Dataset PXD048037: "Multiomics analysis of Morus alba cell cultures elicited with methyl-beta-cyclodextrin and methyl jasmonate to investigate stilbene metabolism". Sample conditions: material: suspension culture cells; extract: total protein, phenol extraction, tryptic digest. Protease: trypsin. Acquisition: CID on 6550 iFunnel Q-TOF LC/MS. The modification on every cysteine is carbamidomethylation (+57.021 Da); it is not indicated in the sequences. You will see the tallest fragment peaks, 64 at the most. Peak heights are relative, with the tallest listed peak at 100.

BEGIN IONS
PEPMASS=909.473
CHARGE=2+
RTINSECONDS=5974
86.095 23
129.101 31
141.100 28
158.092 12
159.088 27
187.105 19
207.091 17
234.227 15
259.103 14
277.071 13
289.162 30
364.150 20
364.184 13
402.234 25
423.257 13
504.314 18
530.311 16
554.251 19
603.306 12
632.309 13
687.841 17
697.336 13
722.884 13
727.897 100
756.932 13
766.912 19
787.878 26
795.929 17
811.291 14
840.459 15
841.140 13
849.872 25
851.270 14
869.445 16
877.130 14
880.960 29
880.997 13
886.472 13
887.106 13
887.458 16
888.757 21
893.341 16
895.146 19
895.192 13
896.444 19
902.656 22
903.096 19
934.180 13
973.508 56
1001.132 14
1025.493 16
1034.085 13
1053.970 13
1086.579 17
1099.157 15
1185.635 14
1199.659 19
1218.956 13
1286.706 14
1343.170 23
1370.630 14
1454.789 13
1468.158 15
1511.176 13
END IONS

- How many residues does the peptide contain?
  The peptide has 17 residues.

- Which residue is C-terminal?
  Arginine (R).

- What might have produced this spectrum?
  EFSPASLLSELNQIGGR
Confidence in the match: confident

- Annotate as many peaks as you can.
  - y14++, 727.897
- y9, 973.508
- y3, 289.162
- imm(L/I), 86.095
- b3, 364.150
- y11, 1199.659
- y10, 1086.579
- y8-NH3, 869.445
- y5, 530.311
- b2-H2O, 259.103
- y12, 1286.706
- y14, 1454.789
- y8, 886.472
- y1-NH3, 158.092

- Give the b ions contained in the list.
  b3.

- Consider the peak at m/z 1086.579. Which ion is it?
  The ion at m/z 1086.579 is y10, corresponding to the last 10 residues (LSELNQIGGR), charge 1+.

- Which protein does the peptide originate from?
  argininosuccinate synthase (L484_002180, W9S1K2, Morus notabilis), residues 246 to 262.